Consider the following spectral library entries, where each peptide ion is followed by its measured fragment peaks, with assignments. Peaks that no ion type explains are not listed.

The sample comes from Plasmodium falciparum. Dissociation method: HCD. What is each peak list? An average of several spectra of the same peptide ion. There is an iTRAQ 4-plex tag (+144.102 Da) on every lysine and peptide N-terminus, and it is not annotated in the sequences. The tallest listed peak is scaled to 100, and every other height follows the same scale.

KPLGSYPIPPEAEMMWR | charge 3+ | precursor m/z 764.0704
• 136.076=19 (imm(Y))
• 145.109=5 (tag ion)
• 199.107=4 (internal PE-CO)
• 227.103=7 (internal PE)
• 342.736=5 (b4++)
• 377.247=11 (b5-H2O++)
• 386.252=10 (b5++)
• 417.306=13 (b1)
• 458.780=15 (b6-H2O++)
• 467.783=17 (b6++)
• 507.305=4 (b7-H2O++)
• 516.311=6 (b7++)
• 525.231=23 (y8++)
• 572.853=6 (b8++)
• 573.757=100 (y9++)
• 623.279=11 (y4)
• 627.444=6 (b3)
• 684.463=6 (b4)
• 753.486=19 (b5-H2O)
• 823.357=15 (y6)
• 906.563=5 (a6)
• 916.550=11 (b6-H2O)
• 934.560=22 (b6)
• 952.403=5 (y7)
• 1049.454=12 (y8)
• 1146.505=9 (y9)
Confidence: firm

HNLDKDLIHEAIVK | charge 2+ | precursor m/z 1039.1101
• 145.109=22 (tag ion)
• 282.167=11 (b1)
• 291.213=91 (y1)
• 390.282=100 (y2)
• 396.210=18 (b2)
• 503.365=35 (y3)
• 509.294=13 (b3)
• 574.403=58 (y4)
• 619.360=12 (b8++)
• 624.320=63 (b4)
• 687.888=21 (b9++)
• 703.445=26 (y5)
• 727.448=13 (y10++)
• 727.950=15 (y10++ iso1)
• 752.409=49 (b10++)
• 787.927=91 (b11++)
• 840.502=60 (y6)
• 844.469=31 (b12++)
• 894.006=13 (b13++)
• 896.514=18 (b5)
• 898.527=44 (y13++)
• 953.589=19 (y7)
• 1011.543=68 (b6)
• 1030.104=16 (prec-H2O++)
• 1030.598=26 (prec-NH3++)
• 1066.672=31 (y8)
• 1124.627=43 (b7)
• 1163.687=11 (y9-H2O)
• 1237.711=49 (b8)
• 1374.767=17 (b9)
• 1453.895=28 (y10)
• 1503.805=19 (b10)
• 1574.847=21 (b11)
• 1687.918=14 (b12)
Confidence: firm

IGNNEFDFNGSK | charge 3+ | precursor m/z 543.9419
• 145.107=47 (tag ion)
• 230.197=11 (a1)
• 235.107=27 (internal FD-CO)
• 258.192=21 (b1)
• 262.118=8 (internal FN)
• 263.102=21 (internal FD)
• 291.214=100 (y1)
• 378.246=40 (y2)
• 401.262=7 (a3)
• 417.257=8 (y3-H2O)
• 429.256=42 (b3)
• 435.267=92 (y3)
• 526.273=12 (b4-NH3)
• 532.284=37 (y4-NH3)
• 549.310=51 (y4)
• 644.348=22 (a5)
• 655.316=11 (b5-NH3)
• 672.342=83 (b5)
• 679.352=18 (y5-NH3)
• 696.378=19 (y5)
• 794.380=13 (y6-NH3)
• 811.406=14 (y6)
• 819.411=9 (b6)
• 917.414=9 (b7-NH3)
• 934.438=43 (b7)
Confidence: firm